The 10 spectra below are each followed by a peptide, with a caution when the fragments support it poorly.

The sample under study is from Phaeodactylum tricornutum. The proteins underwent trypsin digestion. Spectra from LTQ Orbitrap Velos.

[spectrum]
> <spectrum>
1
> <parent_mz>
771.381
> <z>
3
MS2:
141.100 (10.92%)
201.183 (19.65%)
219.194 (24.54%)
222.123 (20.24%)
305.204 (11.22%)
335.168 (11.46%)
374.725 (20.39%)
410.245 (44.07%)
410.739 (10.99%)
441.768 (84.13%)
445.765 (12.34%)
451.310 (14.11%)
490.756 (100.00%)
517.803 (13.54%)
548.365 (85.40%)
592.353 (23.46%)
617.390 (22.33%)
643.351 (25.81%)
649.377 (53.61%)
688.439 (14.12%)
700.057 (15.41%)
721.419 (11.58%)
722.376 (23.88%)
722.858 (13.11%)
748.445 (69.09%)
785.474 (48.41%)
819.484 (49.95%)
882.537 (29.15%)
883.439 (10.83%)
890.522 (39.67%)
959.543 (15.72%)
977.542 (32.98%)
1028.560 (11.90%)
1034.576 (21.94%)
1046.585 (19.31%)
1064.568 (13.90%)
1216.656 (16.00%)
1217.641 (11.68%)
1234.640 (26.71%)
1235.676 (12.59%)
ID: (itraq8)-SSLGVAASSST(ph)PPAS(ph)PK(itraq8)
Conf.: 40%
Runners-up: (itraq8)-SSLGVAASSS(ph)TPPAS(ph)PK(itraq8) - 40%; (itraq8)-SSLGVAASS(ph)STPPAS(ph)PK(itraq8) - 15%
Assignments for the leading candidate:
  441.768 y6-H3PO4++
  451.310 y1
  490.756 y6++
  548.365 y2
  592.353 b3
  617.390 y3-H3PO4
  649.377 b4
  688.439 y4-H3PO4
  748.445 b5
  785.474 y5-H3PO4
  819.484 b6
  882.537 y6-H3PO4
  883.439 y5
  890.522 b7
  959.543 b8-H2O
  977.542 b8
  1046.585 b9-H2O
  1064.568 b9
  1234.640 b11-H3PO4

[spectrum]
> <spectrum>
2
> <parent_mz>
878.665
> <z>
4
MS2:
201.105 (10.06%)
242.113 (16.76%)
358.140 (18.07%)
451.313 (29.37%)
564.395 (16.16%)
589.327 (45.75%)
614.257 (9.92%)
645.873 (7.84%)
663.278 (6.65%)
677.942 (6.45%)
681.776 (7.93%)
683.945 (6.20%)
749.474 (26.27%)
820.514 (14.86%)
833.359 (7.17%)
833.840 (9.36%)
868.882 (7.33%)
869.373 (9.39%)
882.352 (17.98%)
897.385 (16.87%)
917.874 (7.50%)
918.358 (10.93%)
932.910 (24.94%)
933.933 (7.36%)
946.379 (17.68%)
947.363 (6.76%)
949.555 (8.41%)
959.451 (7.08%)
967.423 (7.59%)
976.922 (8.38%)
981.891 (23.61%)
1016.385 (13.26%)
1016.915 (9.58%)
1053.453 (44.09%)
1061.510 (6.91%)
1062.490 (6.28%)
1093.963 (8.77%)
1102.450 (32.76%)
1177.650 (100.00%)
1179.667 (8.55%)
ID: (itraq8)-SDS(ph)EDYHIESTDAGASATIPMEAGQIK(itraq8)
Conf.: 40%
Runners-up: (itraq8)-S(ph)DSEDYHIESTDAGASATIPMEAGQIK(itraq8) - 40%; (itraq8)-SDSEDYHIES(ph)TDAGASATIPMEAGQIK(itraq8) - 5%
Assignments for the leading candidate:
  358.140 int(PME)
  451.313 y1
  564.395 y2
  589.327 y8++
  614.257 int(PMEAGQ)
  645.873 y9++
  749.474 y4
  820.514 y5
  833.359 b12-H3PO4++
  868.882 b13-H3PO4++
  882.352 b12++
  897.385 b14-H3PO4++
  917.874 b13++
  932.910 b15-H3PO4++
  946.379 b14++
  949.555 y6
  981.891 b15++
  1016.385 b16-H2O++
  1062.490 b18-H3PO4++
  1102.450 b18-H2O++
  1177.650 y8

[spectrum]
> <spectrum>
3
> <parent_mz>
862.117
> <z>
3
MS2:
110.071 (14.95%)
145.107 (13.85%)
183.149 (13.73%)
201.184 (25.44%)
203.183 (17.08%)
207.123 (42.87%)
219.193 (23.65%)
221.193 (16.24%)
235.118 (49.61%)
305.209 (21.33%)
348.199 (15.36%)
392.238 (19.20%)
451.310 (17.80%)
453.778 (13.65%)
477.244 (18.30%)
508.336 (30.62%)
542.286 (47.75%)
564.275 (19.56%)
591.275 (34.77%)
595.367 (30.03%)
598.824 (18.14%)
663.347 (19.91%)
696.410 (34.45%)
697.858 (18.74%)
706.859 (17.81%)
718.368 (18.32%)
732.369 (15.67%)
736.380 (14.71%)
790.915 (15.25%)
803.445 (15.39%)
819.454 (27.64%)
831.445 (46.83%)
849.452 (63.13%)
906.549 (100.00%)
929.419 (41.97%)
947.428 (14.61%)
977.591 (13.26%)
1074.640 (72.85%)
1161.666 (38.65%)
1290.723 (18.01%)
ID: (itraq8)-SSS(ph)TSIPHLESPAPLTSGK(itraq8)
Conf.: 35%
Runners-up: (itraq8)-SS(ph)STSIPHLESPAPLTSGK(itraq8) - 25%; (itraq8)-S(ph)SSTSIPHLESPAPLTSGK(itraq8) - 20%; (itraq8)-SSST(ph)SIPHLESPAPLTSGK(itraq8) - 15%
Assignments for the leading candidate:
  110.071 immonium H
  207.123 int(PH-CO)
  235.118 int(PH)
  305.209 intact tag
  348.199 int(IPH)
  392.238 b1
  451.310 y1
  453.778 y6++
  477.244 int(PHLE)
  508.336 y2
  542.286 b8-H3PO4++
  564.275 int(PHLES)
  591.275 b8++
  595.367 y3
  598.824 b9-H3PO4++
  663.347 b10-H3PO4++
  696.410 y4
  706.859 b11-H3PO4++
  736.380 b5-H3PO4
  790.915 b13-H3PO4++
  819.454 y13++
  849.452 b6-H3PO4
  906.549 y6
  929.419 b6-H2O
  947.428 b6
  977.591 y7
  1074.640 y8
  1161.666 y9
  1290.723 y10

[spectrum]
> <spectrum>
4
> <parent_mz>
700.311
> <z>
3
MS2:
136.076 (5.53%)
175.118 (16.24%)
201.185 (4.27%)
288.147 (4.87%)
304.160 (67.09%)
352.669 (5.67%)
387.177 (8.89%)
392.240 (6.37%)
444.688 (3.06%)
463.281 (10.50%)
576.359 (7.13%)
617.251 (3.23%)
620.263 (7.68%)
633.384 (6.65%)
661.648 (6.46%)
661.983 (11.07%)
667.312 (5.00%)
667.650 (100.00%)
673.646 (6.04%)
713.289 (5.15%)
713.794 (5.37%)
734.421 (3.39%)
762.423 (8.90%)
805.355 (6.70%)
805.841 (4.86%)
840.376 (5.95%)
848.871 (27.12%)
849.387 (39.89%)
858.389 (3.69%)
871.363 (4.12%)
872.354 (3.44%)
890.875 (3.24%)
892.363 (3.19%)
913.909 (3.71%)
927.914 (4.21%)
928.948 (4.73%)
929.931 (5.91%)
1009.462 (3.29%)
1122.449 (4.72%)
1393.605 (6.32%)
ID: (itraq8)-SALGETSYDS(ph)ERDER
Conf.: 98%
Molecular formula: C75[13C]7H132N24[15N]O37P
Calculated monoisotopic mass: 2097.9159 Da
Order taken from the database: T6-S10, R12-D13
Assignments:
  136.076 immonium Y
  175.118 y1
  288.147 y4++
  304.160 y2
  352.669 y5++
  387.177 y6-H3PO4++
  392.240 b1
  444.688 y7-H3PO4++
  463.281 b2
  576.359 b3
  620.263 y10-H3PO4++
  633.384 b4
  667.650 precursor-H3PO4+++
  713.289 y12-H3PO4++
  713.794 y12-H3PO4++ isotope
  762.423 b5
  805.355 y14-H3PO4++
  849.387 b13-H3PO4++
  913.909 b14-H3PO4++

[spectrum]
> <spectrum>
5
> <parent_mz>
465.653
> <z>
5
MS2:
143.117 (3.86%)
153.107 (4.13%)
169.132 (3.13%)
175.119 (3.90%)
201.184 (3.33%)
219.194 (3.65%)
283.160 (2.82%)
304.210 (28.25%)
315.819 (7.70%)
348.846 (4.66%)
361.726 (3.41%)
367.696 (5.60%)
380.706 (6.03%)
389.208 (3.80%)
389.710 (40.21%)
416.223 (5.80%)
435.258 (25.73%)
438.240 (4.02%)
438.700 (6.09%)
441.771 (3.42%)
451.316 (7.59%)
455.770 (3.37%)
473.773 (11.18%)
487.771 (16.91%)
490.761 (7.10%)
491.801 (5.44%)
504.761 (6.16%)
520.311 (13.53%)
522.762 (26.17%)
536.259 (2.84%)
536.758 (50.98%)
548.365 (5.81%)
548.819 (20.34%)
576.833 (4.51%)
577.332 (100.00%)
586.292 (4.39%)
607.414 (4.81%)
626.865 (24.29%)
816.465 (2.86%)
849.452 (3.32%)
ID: (itraq8)-M(ox)RST(ph)PVVGGGLFDK(itraq8)R
Conf.: 80%
Runners-up: (itraq8)-M(ox)RS(ph)TPVVGGGLFDK(itraq8)R - 20%
Assignments for the leading candidate:
  175.119 y1
  304.210 y2++
  361.726 y3++
  389.710 b4-H3PO4++
  435.258 y4++
  438.240 b5-H3PO4++
  438.700 b4++
  487.771 b6-H3PO4++
  491.801 y5++
  520.311 y6++
  536.758 b6++
  548.819 y7++
  577.332 y8++
  586.292 b7++
  607.414 y2
  626.865 y9++

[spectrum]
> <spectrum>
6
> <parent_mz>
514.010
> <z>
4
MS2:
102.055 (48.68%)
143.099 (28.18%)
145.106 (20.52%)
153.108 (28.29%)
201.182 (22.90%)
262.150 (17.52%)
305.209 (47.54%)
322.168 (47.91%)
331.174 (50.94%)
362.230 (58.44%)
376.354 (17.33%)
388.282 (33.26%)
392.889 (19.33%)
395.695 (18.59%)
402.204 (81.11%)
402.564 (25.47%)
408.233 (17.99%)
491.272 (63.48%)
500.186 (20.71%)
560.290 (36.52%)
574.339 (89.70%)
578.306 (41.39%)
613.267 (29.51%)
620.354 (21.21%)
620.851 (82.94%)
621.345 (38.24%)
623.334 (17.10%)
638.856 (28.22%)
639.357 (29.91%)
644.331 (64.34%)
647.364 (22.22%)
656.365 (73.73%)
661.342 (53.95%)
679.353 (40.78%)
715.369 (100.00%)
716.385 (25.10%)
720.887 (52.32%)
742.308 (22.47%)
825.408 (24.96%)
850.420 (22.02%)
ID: (itraq8)-GESTEK(itraq8)AELAS(ph)SR
Conf.: 65%
Runners-up: (itraq8)-GESTEK(itraq8)AELASS(ph)R - 25%
Assignments for the leading candidate:
  102.055 immonium E
  262.150 y2
  305.209 intact tag
  331.174 y3-H3PO4
  362.230 b1
  402.204 y4-H3PO4
  491.272 b2
  500.186 y4
  560.290 b3-H2O
  574.339 y8-H3PO4++
  578.306 b3
  613.267 y5
  620.851 b6++
  623.334 y8++
  638.856 y9-H3PO4++
  639.357 y9-H3PO4++ isotope
  644.331 y6-H3PO4
  647.364 b7-H2O++
  656.365 b7++
  661.342 b4-H2O
  679.353 b4
  715.369 y7-H3PO4
  720.887 b8++
  742.308 y6

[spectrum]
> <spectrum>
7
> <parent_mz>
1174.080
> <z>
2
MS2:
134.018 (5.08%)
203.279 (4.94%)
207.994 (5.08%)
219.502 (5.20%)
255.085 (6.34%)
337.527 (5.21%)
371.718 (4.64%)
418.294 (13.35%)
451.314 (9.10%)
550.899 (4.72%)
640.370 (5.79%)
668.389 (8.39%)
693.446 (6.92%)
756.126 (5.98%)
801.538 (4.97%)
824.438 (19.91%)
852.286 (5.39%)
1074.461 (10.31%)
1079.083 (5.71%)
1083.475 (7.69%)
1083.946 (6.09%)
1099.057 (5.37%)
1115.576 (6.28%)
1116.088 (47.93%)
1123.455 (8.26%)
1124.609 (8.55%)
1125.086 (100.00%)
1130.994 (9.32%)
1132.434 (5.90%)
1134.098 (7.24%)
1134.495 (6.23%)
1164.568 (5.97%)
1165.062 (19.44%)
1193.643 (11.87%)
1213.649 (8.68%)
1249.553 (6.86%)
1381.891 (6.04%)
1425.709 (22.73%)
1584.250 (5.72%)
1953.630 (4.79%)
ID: (itraq8)-IYSSS(ph)PDDELYLEK(itraq8)
Conf.: 85%
Runners-up: (itraq8)-IYSS(ph)SPDDELYLEK(itraq8) - 15%
Molecular formula: C88[13C]14H160N21[15N]2O37P
Calculated monoisotopic mass: 2346.1493 Da
Order taken from the database: Y2-S3, S4-S5, P6-D7, D8-Y11, L12-E13
Assignments for the leading candidate:
  418.294 b1
  451.314 y1
  668.389 b3
  693.446 y3
  824.438 b5-H3PO4
  1125.086 precursor-H3PO4++
  1134.495 b7
  1165.062 precursor-H2O++
  1213.649 y7
  1425.709 y9

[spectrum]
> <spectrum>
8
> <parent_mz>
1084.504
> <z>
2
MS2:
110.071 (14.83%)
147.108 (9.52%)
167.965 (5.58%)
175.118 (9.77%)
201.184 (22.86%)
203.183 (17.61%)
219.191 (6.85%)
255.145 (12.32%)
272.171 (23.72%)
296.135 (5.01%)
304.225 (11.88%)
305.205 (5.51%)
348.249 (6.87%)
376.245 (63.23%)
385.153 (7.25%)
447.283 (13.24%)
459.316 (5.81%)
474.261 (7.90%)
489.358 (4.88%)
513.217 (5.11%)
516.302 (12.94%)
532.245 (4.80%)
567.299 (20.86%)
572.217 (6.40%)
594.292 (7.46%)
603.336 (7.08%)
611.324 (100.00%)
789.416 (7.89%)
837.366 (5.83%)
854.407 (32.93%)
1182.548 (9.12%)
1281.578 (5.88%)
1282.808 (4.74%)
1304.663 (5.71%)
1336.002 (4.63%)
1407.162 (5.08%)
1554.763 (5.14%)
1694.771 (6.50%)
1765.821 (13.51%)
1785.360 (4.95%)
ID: (itraq8)-AAS(ph)SWVVNDQDHTTPR
Conf.: 75%
Runners-up: (itraq8)-AASS(ph)WVVNDQDHTTPR - 20%
Assignments for the leading candidate:
  110.071 immonium H
  175.118 y1
  255.145 y2-NH3
  272.171 y2
  348.249 a1
  376.245 b1
  447.283 b2
  474.261 y4
  516.302 b3-H3PO4
  594.292 y5-NH3
  603.336 b4-H3PO4
  611.324 y5
  789.416 b5-H3PO4
  837.366 y7-NH3
  854.407 y7
  1182.548 y10
  1694.771 b12

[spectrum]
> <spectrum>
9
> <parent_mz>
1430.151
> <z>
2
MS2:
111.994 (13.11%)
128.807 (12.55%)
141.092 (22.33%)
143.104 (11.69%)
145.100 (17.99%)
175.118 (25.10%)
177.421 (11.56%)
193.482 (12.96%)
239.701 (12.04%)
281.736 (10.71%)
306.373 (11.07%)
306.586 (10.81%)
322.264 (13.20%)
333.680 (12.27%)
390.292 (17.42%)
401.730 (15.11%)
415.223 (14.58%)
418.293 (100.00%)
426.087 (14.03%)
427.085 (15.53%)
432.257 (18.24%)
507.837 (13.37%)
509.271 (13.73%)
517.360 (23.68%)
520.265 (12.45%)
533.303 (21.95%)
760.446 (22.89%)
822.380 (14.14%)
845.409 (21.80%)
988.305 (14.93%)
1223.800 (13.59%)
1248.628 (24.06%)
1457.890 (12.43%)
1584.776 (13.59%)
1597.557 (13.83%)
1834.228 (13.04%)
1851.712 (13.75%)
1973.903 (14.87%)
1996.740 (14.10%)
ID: (itraq8)-IVENASVDS(ph)DDIYTM(ox)SGETGSLR
Conf.: 35%
Runners-up: (itraq8)-IVENAS(ph)VDSDDIYTM(ox)SGETGSLR - 25%; (itraq8)-IVENASVDSDDIYTM(ox)S(ph)GETGSLR - 10%; (itraq8)-IVENASVDSDDIY(ph)TM(ox)SGETGSLR - 10%
Assignments for the leading candidate:
  175.118 y1
  390.292 a1
  415.223 y4-NH3
  418.293 b1
  432.257 y4
  517.360 b2
  533.303 y5
  760.446 b4

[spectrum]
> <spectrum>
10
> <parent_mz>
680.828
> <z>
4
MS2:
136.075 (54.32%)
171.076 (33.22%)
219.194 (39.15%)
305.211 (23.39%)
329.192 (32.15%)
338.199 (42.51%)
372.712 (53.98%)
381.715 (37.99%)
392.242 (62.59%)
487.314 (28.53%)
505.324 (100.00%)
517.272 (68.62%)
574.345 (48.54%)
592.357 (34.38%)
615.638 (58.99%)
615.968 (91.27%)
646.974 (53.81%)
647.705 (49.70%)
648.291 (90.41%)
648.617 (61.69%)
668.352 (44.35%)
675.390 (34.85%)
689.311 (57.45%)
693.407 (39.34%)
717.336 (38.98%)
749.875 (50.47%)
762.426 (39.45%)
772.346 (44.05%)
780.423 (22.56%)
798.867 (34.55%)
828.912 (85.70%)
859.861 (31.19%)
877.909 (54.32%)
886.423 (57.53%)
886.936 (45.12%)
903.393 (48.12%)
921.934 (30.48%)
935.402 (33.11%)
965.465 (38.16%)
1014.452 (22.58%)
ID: (itraq8)-SISTSADGTYK(itraq8)MT(ph)GDTGSPR
Conf.: 98%
Molecular formula: C96[13C]14H183N30[15N]2O43PS
Calculated monoisotopic mass: 2719.2985 Da
Order taken from the database: G8-T9, K11-T13, G14-D15, T16-R20
Assignments:
  136.075 immonium Y
  305.211 intact tag
  392.242 b1
  487.314 b2-H2O
  505.324 b2
  517.272 y5
  574.345 b3-H2O
  592.357 b3
  668.352 y10-H3PO4++
  675.390 b4-H2O
  689.311 y7
  693.407 b4
  717.336 y10++
  749.875 y11-H3PO4++
  762.426 b5-H2O
  772.346 y8-H3PO4
  780.423 b5
  798.867 y11++
  828.912 y13-H3PO4++
  877.909 y13++
  886.423 y14-H3PO4++
  903.393 y9-H3PO4
  921.934 y15-H3PO4++
  935.402 y14++
  965.465 y16-H3PO4++
  1014.452 y16++